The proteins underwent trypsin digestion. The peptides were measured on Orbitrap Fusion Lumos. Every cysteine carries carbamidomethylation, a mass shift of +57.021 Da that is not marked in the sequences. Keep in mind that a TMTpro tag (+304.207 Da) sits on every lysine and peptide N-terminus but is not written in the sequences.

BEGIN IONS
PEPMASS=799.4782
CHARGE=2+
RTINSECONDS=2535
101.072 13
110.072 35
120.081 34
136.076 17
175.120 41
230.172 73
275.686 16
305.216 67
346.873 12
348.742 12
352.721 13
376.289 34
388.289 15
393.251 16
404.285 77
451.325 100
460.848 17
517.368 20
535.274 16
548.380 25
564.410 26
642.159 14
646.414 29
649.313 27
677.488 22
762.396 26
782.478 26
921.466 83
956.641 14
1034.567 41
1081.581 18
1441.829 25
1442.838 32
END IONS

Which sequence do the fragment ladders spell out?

Precursor m/z = 799.4782, charge = 2+, neutral mass = 1596.942 Da.

y series, C-terminal end first, starting from the mass of water plus a proton (19.018):
y1 451.325: +432.307 = K(+304.21)
y2 564.410: +113.085 = L/I
y3 677.488: +113.078 = L/I
y 1081.581: +404.093 = an unassigned stretch
From the last y ion to the whole peptide (MH+): 516.37 = a gap (could be L/I + V, after taking off the terminal +304.21, in either order)

b ladder (N-terminus first), start = proton (1.007):
b1 404.285: +403.278 = V with the terminal +304.21
b2 517.368: +113.083 = L/I
b3 646.414: +129.046 = E
b5 921.466: +275.052 = a gap (could be C(+57.02) + D, in either order)
b6 1034.567: +113.101 = L/I
Whole peptide (MH+, less water) minus the last b ion: 545.37 = a gap (could be K(+304.21) + L/I, in either order)

Combined: VLE<275.052>LLK. These steps give only the mass of each gap. L = Leu or Ile.

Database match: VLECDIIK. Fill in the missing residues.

C[+57.0215]D accounts for the 275.052 gap (calc. 275.058).
Its calculated mass is 1596.941 Da, and the precursor gives 1596.942.

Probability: 99%
Marked peaks: 305.216 tag ion | 376.289 a1 | 404.285 b1 | 451.325 y1 | 517.368 b2 | 564.410 y2 | 646.414 b3 | 677.488 y3 | 921.466 b5 | 1034.567 b6 | 1081.581 y6